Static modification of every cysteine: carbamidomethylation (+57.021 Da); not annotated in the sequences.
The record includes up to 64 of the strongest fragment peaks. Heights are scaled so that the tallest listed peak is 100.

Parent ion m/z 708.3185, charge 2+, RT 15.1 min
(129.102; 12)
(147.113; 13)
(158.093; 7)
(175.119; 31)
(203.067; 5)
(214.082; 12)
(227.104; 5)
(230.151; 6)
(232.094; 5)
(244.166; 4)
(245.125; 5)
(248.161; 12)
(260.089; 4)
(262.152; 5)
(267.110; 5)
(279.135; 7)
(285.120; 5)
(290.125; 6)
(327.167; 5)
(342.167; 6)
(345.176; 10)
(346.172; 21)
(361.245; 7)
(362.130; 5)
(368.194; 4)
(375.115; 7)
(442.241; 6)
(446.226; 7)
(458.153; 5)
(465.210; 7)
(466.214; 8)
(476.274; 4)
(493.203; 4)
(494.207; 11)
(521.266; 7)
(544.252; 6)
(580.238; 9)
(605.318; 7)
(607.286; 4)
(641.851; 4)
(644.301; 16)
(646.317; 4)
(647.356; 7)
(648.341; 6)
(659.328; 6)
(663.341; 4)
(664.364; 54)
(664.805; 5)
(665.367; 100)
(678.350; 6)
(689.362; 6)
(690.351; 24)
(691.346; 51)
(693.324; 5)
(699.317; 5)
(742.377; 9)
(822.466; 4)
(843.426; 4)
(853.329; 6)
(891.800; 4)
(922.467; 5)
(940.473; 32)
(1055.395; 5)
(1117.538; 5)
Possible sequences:
#1 SN[+0.9840]GDTPTHEDLTK (near certain)
Modified residues: deamidation on N2
Elemental formula: C57H90N16O26
Calculated mass: 1414.6212 Da
Share of listed intensity explained: 27%
Backbone bonds with an ion: 12 of 12
Source protein: Protein 4.1 (EPB41, P11171)
Residues: 56-68
Order not fixed by the main ion series: none
Explained peaks: 940.473 y8; 147.113 y1; 129.102 y1-H2O; 248.161 y2; 580.238 PTHED internal; 742.377 y6; 375.115 b4; 465.210 PTHE internal; 521.266 y9^2+; 605.318 y5; 361.245 y3; 230.151 y2-H2O; 693.324 PTHEDL internal; 458.153 b5-H2O; 1055.395 b10; 203.067 b2; 664.805 y12^2+; 699.317 precursor-H2O^2+; 232.094 a3; 922.467 y8-H2O; 843.426 y7; 260.089 b3; 607.286 y11^2+; 476.274 y4

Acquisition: Origin (species): Homo sapiens. Sample conditions: clinical group: histologically normal; time: adult; material: CD4+ T cells; extract: basic reversed-phase peptide fractionation; method: basic reversed-phase fractionation, LTQ Orbitrap Elite; fraction: 04. Fragmentation | HCD.